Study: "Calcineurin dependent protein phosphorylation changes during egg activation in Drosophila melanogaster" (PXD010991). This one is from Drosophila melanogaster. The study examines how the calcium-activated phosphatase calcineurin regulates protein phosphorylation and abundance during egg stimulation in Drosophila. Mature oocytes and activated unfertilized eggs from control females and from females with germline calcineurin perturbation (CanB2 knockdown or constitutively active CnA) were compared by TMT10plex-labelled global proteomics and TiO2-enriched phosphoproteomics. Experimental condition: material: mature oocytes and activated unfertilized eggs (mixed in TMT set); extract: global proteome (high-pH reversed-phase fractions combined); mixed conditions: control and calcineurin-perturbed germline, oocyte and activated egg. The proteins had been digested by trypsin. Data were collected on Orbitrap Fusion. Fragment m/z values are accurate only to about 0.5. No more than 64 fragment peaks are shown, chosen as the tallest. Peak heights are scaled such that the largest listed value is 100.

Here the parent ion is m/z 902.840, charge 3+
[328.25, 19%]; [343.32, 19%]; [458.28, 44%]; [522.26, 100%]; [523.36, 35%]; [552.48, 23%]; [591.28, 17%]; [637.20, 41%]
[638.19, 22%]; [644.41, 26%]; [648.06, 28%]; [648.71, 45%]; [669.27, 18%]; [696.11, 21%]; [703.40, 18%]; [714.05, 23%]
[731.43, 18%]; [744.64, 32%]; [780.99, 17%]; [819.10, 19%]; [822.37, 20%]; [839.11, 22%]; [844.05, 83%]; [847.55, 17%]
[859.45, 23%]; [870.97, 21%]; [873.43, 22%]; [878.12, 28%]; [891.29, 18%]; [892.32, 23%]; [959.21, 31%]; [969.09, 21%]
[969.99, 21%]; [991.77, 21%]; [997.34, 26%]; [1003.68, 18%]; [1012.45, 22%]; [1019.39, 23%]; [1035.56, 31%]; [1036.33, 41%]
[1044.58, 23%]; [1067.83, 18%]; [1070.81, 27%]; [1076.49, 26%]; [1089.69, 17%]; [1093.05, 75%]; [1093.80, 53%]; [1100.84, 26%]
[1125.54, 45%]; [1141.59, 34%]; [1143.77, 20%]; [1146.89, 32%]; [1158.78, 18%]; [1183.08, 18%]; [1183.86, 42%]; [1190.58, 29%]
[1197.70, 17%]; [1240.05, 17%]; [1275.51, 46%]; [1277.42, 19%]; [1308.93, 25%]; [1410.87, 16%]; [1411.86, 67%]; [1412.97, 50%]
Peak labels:
y4 522.26
y5 637.20
y10 1410.87
y12^2 819.10
y18^2 1125.54
y19^2 1183.08
b1 343.32
b2 458.28
b4 644.41
b8 1070.81
b9 1183.86
b11 1411.86
b15^2 1035.56
b16^2 1093.05
b17^2 1143.77
y7-17 822.37
b14-18^2 969.09
b10^2 or y9^2 648.71
y4 13C 523.36
y5 13C 638.19
b11 13C 1412.97
Best candidate: (tmt)-LDVSPISEIIDVK(tmt)SDDTFVR
Conf.: 99%
Close rivals: none in contention
Backbone bonds with an ion: 10 of 19
Protein match: LD07532p (wal, Q7KLW5)
Position in protein: 136-155
Measured neutral mass: 2705.498 Da
Order taken from the database: V3-S4, P5-E8, V12-D15, F18-R20